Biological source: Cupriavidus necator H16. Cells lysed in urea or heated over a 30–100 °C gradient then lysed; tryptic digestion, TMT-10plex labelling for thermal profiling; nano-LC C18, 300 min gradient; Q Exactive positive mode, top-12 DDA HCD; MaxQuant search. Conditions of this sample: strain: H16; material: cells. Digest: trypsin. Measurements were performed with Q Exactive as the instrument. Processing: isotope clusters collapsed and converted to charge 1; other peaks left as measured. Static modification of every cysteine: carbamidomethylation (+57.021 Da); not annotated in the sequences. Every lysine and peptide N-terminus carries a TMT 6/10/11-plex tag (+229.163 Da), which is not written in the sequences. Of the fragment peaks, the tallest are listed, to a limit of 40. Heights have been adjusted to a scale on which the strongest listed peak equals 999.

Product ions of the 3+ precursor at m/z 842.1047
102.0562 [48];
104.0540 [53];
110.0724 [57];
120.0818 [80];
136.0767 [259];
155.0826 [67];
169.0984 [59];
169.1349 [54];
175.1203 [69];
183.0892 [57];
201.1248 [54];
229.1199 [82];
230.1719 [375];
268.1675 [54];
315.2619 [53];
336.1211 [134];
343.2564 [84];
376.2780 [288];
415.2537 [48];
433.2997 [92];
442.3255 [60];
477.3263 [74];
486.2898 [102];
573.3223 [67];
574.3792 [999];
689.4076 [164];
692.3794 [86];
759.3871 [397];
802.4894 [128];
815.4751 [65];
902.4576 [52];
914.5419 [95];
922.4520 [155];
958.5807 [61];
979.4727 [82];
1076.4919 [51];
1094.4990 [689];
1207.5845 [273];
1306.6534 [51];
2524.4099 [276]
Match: NAASGEYGDLVEMGVLDPTK
Certainty: secure
Alternative assignments: n/a
Modifications: only the fixed ones | Chemical formula: C104[13C]8H180N24[15N]2O37S | Precursor error: -0.4 ppm | Protein match: Chaperonin GroEL (groEL, Q0KDR7) | Organism: Cupriavidus necator | Neutral mass: 2523.292 Da
Ion assignments:
102.0562 [48] <imm. E>;
104.0540 [53] <imm. M>;
110.0724 [57] <unassigned>;
120.0818 [80] <unassigned>;
136.0767 [259] <imm. Y>;
155.0826 [67] <unassigned>;
169.0984 [59] <unassigned>;
169.1349 [54] <unassigned>;
175.1203 [69] <unassigned>;
183.0892 [57] <unassigned>;
201.1248 [54] <int DL-CO>;
229.1199 [82] <int DL>;
230.1719 [375] <tag ion>;
268.1675 [54] <unassigned>;
315.2619 [53] <unassigned>;
336.1211 [134] <int YGD>;
343.2564 [84] <unassigned>;
376.2780 [288] <y1>;
415.2537 [48] <b2>;
433.2997 [92] <unassigned>;
442.3255 [60] <unassigned>;
477.3263 [74] <y2>;
486.2898 [102] <b3>;
573.3223 [67] <b4>;
574.3792 [999] <y3>;
689.4076 [164] <y4>;
692.3794 [86] <unassigned>;
759.3871 [397] <b6>;
802.4894 [128] <y5>;
815.4751 [65] <unassigned>;
902.4576 [52] <unassigned>;
914.5419 [95] <unassigned>;
922.4520 [155] <b7>;
958.5807 [61] <y7>;
979.4727 [82] <b8>;
1076.4919 [51] <b9-H2O>;
1094.4990 [689] <b9>;
1207.5845 [273] <b10>;
1306.6534 [51] <b11>;
2524.4099 [276] <unassigned>